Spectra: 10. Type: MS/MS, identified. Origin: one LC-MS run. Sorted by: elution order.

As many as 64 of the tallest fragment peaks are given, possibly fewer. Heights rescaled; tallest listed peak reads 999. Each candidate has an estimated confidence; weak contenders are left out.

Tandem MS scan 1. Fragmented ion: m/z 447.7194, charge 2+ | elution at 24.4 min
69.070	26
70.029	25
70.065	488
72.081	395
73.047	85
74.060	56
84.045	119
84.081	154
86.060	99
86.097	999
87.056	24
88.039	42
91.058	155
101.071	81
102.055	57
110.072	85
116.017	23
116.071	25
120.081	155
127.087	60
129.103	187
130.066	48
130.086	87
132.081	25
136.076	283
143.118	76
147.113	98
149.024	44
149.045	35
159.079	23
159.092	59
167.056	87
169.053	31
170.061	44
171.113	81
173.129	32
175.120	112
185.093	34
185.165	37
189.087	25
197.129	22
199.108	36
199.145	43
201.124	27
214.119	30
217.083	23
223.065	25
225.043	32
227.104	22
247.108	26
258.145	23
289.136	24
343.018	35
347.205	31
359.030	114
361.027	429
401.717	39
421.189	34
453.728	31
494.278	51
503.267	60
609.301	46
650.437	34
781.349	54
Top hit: LGDDFTAR (high, 99%)
Mods: none | Elemental formula: C38H59N11O14 | Intensity explained: 29% | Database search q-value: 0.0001
Marked peaks:
86.10  immonium L/I
120.08  immonium F
175.12  y1
171.11  b2
143.12  a2
74.06  immonium T
781.35  y7
494.28  y4
609.30  y5
88.04  immonium D
347.21  y3
258.15  a3

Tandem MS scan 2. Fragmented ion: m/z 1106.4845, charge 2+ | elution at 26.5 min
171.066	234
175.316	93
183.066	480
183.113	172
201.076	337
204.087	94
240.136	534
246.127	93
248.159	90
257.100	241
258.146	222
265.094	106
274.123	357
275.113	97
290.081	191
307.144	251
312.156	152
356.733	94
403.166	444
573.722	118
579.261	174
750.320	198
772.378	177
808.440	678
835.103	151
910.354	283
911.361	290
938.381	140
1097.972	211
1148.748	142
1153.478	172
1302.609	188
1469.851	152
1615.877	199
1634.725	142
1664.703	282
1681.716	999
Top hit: LC(+57.02)EKPSGTWSGVC(+57.02)GNSNAC(+57.02)K (fairly high, 90%)
Mods: carbamidomethylation on C2, carbamidomethylation on C13 and carbamidomethylation on C19 | Elemental formula: C89H142N28O32S3 | Intensity explained: 56% | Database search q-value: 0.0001
Marked peaks:
1681.72  y16
240.14  int EK-18
403.17  b3
274.12  b2
911.36  y8 13C
910.35  y8
1664.70  y16-17
307.14  y2
258.15  int EK
1097.97  parent-17(2+)
750.32  y7
290.08  int C(+57.02)E
1302.61  b12
772.38  b7
579.26  y5
1153.48  y11
246.13  a2

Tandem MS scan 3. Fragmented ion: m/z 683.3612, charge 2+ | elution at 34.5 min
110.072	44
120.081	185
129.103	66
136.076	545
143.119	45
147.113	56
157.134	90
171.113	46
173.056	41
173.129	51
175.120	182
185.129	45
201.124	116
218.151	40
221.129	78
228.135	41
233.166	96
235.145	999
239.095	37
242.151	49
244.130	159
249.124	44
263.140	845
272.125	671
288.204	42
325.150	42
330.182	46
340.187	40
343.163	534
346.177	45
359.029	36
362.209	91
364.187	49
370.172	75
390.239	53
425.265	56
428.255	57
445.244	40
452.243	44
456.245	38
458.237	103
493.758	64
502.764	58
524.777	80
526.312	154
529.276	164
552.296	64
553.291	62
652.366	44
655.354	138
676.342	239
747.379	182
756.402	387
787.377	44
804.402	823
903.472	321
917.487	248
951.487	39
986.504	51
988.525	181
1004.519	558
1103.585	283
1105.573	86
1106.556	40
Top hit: VYVTFTETHIR (high, 99%)
Mods: none | Elemental formula: C63H96N16O18 | Intensity explained: 54% | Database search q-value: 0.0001
Marked peaks:
235.15  a2
263.14  b2
1004.52  y8
136.08  immonium Y
756.40  y6
903.47  y7
1103.59  y9
120.08  immonium F
175.12  y1
526.31  y4
655.35  y5
201.12  int VT
362.21  b3
221.13  int TF-28
552.30  y9(2+)
493.76  y8-18(2+)
502.76  y8(2+)
425.27  y3
173.13  int VT-28
986.50  y8-18
364.19  int YVT
346.18  int YVT-18
452.24  y7(2+)
110.07  immonium H
249.12  int TF
288.20  y2
445.24  b4-18

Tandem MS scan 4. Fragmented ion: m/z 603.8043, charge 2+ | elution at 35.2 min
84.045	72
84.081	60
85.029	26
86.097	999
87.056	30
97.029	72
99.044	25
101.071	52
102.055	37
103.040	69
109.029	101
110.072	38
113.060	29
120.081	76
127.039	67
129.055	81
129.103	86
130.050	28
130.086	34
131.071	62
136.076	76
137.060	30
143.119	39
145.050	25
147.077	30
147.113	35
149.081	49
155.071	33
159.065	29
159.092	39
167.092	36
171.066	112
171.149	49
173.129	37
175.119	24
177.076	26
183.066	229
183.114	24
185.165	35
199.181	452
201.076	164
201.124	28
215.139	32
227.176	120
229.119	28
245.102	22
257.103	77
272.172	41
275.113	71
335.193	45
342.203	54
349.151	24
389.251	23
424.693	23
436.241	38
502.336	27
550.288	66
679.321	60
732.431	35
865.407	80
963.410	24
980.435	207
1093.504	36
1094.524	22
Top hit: ILDWENTSTK (high, 99%)
Mods: none | Elemental formula: C53H83N13O19 | Intensity explained: 55% | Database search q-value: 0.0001
Marked peaks:
86.10  immonium L/I
199.18  a2
980.44  y8
227.18  b2
129.10  y1-18
865.41  y7
84.05  immonium E-18
550.29  y5
679.32  y6
84.08  immonium K-17
342.20  b3
335.19  y3
159.09  immonium W
436.24  y4
102.06  immonium E
147.11  y1
130.09  y1-17
87.06  immonium N
229.12  int LD
201.12  int LD-28
963.41  y8-17
424.69  y7-17(2+)

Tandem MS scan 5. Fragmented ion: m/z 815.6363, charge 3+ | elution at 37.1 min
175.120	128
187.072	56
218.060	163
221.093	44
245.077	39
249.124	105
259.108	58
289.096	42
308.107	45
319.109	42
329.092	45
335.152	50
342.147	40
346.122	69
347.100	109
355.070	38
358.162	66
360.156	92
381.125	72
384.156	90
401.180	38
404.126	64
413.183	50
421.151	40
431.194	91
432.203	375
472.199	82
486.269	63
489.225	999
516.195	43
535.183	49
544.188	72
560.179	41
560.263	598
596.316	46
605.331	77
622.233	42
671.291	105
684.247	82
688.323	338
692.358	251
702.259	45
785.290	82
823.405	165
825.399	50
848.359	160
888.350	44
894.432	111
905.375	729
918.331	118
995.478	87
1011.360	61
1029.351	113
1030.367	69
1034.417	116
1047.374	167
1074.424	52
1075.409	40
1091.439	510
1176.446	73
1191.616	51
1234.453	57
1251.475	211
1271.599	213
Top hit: YGYC(+57.02)GTTDEFC(+57.02)GEGC(+57.02)QAGPC(+57.02)R (high, 99%)
Mods: carbamidomethylation on C4, carbamidomethylation on C11, carbamidomethylation on C15 and carbamidomethylation on C20 | Elemental formula: C98H141N29O37S4 | Intensity explained: 73% | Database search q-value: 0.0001
Marked peaks:
489.23  y4
905.38  y8
560.26  y5
1091.44  y10
432.20  y3
688.32  y6
1251.48  y11
1047.37  b9
218.06  int C(+57.02)G
848.36  y7
175.12  y1
918.33  b8
1034.42  y9
347.10  int C(+57.02)GE
671.29  y6-17
384.16  b3
472.20  y4-17
684.25  b6-18
785.29  b7-18
1176.45  b10-18
544.19  b4
381.13  int GYC(+57.02)
404.13  int C(+57.02)GEG
1234.45  y11-17
187.07  int GE
1074.42  y10-17
335.15  y2
702.26  b6
329.09  int C(+57.02)GE-18
308.11  int FC(+57.02)
888.35  y8-17
221.09  b2
516.20  a4
289.10  int C(+57.02)Q
319.11  int C(+57.02)GT
245.08  int DE

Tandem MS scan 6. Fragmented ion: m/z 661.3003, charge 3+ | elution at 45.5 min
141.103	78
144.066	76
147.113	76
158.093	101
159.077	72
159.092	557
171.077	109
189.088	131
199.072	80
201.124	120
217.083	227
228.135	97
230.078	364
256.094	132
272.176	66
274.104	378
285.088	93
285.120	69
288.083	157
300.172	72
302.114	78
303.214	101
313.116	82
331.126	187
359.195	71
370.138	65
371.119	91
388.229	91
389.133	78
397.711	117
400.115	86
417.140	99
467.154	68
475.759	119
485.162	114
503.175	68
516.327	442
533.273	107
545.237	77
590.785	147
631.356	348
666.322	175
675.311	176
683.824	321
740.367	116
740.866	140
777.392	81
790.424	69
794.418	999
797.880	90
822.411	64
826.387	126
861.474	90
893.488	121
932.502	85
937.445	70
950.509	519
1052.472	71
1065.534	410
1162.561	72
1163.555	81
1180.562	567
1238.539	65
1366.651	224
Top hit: GGDTGDIWDDGVYDNVRK (high, 99%)
Mods: none | Elemental formula: C84H124N24O32 | Intensity explained: 82% | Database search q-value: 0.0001
Marked peaks:
794.42  y6
1180.56  y10
159.09  immonium W
950.51  y8
516.33  y4
1065.53  y9
274.10  int GDT
230.08  b3
631.36  y5
683.82  y11(2+)
217.08  int DT
1366.65  y11
331.13  b4
675.31  y11-17(2+)
288.08  int DDG
590.79  y10(2+)
740.87  y12(2+) 13C
256.09  int GDT-18
189.09  int DT-28
826.39  y14(2+)
893.49  y7
475.76  y8(2+)
397.71  y6(2+)
740.37  y12(2+)
485.16  b6-18
533.27  y9(2+)
303.21  y2
417.14  int WDD
797.88  y13(2+)
932.50  y8-18
313.12  b4-18
1163.56  y10-18 13C
777.39  y6-17
199.07  int DT-18
389.13  int DTGD
302.11  int WD
147.11  y1
159.08  int TG
300.17  int IW
1162.56  y10-18
503.18  b6
272.18  int IW-28
370.14  b5-18

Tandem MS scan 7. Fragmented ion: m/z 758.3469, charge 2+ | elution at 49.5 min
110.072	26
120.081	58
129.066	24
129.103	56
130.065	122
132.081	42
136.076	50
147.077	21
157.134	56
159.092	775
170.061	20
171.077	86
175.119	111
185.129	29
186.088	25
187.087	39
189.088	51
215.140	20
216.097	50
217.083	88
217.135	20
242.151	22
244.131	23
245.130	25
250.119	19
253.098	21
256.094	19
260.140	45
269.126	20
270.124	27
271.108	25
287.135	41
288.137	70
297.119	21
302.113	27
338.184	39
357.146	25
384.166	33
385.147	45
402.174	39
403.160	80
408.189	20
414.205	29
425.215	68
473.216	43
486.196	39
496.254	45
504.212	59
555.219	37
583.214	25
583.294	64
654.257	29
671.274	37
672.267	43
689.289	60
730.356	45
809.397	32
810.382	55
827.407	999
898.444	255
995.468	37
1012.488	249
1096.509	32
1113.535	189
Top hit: TDWTNAPFSASYR (high, 99%)
Mods: none | Elemental formula: C68H94N18O22 | Intensity explained: 81% | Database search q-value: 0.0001
Marked peaks:
827.41  y7
159.09  immonium W
898.44  y8
1012.49  y9
1113.54  y10
175.12  y1
217.08  b2
403.16  b3
288.14  int WT
425.22  y3
689.29  b6
504.21  b4
120.08  immonium F
810.38  y7-17
189.09  a2
216.10  int TN
136.08  immonium Y
496.25  y4
385.15  b3-18
260.14  int WT-28
730.36  y6
473.22  int WTNA
672.27  b6-17
287.14  int TNA
338.18  y2
486.20  b4-18
995.47  y9-17
671.27  b6-18
1096.51  y10-17
809.40  y7-18
414.21  y7(2+)
302.11  int DW
270.12  int WT-18
245.13  int PF
186.09  int NA
269.13  int TNA-18
408.19  y3-17
217.14  int PF-28

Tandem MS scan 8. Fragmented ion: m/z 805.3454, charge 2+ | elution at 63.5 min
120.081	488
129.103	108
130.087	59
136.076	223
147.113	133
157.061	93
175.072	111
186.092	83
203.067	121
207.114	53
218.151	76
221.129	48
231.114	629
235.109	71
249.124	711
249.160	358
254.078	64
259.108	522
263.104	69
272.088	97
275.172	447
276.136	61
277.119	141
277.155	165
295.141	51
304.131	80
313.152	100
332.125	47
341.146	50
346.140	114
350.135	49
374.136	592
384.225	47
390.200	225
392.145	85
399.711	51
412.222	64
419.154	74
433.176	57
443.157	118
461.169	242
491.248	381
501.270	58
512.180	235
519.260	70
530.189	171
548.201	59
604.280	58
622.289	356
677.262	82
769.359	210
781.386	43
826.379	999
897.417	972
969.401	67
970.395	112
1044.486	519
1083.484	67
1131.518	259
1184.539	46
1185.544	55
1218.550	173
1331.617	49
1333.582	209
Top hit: EFDSSFAGFMTDGAK (high, 99%)
Mods: none | Elemental formula: C71H100N16O25S | Intensity explained: 72% | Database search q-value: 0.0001
Marked peaks:
826.38  y8
897.42  y9
249.12  a2
374.14  b3-18
259.11  b2-18
1044.49  y10
120.08  immonium F
275.17  y3
491.25  y5
622.29  y6
1131.52  y11
461.17  b4-18
390.20  y4
769.36  y7
1333.58  y13
1218.55  y12
277.12  b2
147.11  y1
203.07  int DS
970.40  b9-18
175.07  int SS
129.10  y1-18
157.06  int SS-18
392.15  b3
218.15  y2
235.11  int SF
263.10  int FD
276.14  int FAG
130.09  y1-17
548.20  b5-18
604.28  y6-18
207.11  int SF-28
350.14  int FDS
332.13  int FDS-18

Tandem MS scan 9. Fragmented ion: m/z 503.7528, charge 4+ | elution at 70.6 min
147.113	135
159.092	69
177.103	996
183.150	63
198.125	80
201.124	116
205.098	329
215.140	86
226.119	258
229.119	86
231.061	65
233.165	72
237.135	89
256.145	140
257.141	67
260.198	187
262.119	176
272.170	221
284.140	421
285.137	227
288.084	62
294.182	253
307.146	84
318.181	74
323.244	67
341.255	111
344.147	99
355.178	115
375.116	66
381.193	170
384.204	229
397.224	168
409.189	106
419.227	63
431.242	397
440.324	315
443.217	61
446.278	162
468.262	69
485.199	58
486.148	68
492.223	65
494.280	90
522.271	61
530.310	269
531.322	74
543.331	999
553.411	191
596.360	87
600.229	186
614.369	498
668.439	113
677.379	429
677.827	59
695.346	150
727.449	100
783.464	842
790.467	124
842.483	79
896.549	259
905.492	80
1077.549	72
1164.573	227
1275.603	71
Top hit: GFGFITPQSGDDLFVHFK (high, 99%)
Mods: none | Elemental formula: C96H134N22O26 | Intensity explained: 42% | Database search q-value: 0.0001
Marked peaks:
177.10  a2
677.38  y5
431.24  y3
205.10  b2
530.31  y4
294.18  y2
384.20  int FVH
1164.57  y10
600.23  int PQSGDD
262.12  b3
381.19  a4
695.35  y12(2+)
147.11  y1
790.47  y6
409.19  b4
344.15  int DDL
494.28  a5
905.49  y7
318.18  int GFI
1077.55  y9
1275.60  y11-17
375.12  int SGDD
419.23  int GFIT
288.08  int GDD
522.27  b5
485.20  int PQSGD

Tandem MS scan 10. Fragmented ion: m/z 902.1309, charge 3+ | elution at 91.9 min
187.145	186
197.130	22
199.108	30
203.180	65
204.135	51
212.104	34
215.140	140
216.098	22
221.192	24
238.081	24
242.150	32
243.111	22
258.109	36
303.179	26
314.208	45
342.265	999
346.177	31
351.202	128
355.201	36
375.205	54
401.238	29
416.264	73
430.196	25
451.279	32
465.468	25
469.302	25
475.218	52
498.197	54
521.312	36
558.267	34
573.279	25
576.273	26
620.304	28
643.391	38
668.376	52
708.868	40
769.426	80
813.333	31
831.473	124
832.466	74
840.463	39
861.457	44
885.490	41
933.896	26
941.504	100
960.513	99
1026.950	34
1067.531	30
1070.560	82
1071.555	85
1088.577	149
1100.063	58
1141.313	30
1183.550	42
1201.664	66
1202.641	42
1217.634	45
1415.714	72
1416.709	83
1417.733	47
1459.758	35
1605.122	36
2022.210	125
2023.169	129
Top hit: TIVSAGLNFIDGTPTFETATFAVFGK (high, 99%)
Mods: none | Elemental formula: C126H190N28O38 | Intensity explained: 34% | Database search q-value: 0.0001
Marked peaks:
187.15  a2
215.14  b2
351.20  y3
941.50  y9
1071.56  y10 13C
1416.71  y13 13C
1070.56  y10
769.43  y7
1415.71  y13
375.21  int LNF
668.38  y6
475.22  int PTFE
204.14  y2
314.21  b3
1217.63  y11
885.49  b9-18
840.46  y8
521.31  y5
242.15  int AGL
346.18  int PTF
401.24  b4
216.10  int SAG
197.13  b2-18

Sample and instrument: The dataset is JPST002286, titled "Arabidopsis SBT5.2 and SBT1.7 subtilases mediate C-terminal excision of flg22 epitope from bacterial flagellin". The study sought Arabidopsis apoplastic proteases that cleave bacterial flagellin at the C-terminus of the flg22 epitope. Proteins secreted into submerged culture medium were separated by native two-dimensional electrophoresis, active gel pieces were found with a fluorescence-quenching substrate and identified by in-gel digestion proteomics. Flagellin digests made with medium from wild-type and subtilase mutant plants were compared, and the leaf apoplast proteome was compared with the submerged culture medium proteome. Conditions of this sample: organism: Arabidopsis thaliana; strain: Columbia; material: submerged culture medium; genotype: wild type; medium: B5 liquid medium with 1% sucrose; extract: Lys-C/trypsin digest. enzyme=trypsin. The mass spectrometer used was Q Exactive, with HCD as the fragmentation method.